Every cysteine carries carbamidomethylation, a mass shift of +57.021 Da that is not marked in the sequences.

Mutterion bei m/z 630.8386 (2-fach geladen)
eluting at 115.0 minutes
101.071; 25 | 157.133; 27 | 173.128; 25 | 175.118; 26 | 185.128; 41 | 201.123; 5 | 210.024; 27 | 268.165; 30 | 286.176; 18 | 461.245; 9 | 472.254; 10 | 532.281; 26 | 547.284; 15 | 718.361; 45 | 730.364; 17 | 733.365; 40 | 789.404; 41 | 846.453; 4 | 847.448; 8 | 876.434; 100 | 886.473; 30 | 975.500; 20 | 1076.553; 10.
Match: LATVSAWATGQR
Conf.: 0.99
Alternative assignments: nothing close
Modifications: none
Elemental formula: C55H89N17O17
Calculated mass: 1259.6622 Da
Mass error: +0.3 ppm
Matched intensity: 75%
Bond coverage: 8 of 11
Taxon: Pseudomonas putida
Precursor neutral mass: 1259.663 Da
Peak assignments:
imm Q 101.071
a2 157.133
int. TV-CO 173.128
y1 175.118
b2 185.128
int. TV 201.123
b3-H2O 268.165
b3 286.176
y4 461.245
y5 532.281
y6 718.361
y7 789.404
y8 876.434
y9 975.500
y10 1076.553

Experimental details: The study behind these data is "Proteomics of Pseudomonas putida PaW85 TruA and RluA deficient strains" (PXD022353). Species sampled: Pseudomonas putida KT2440. Sample details: strain: PaW85 (KT2440 isogenic); material: whole cells; genotype: truA deletion; medium: M9 glucose + casamino acids; time: mid-log phase. The protease used was trypsin. The mass spectrometer used for acquisition was LTQ Orbitrap XL.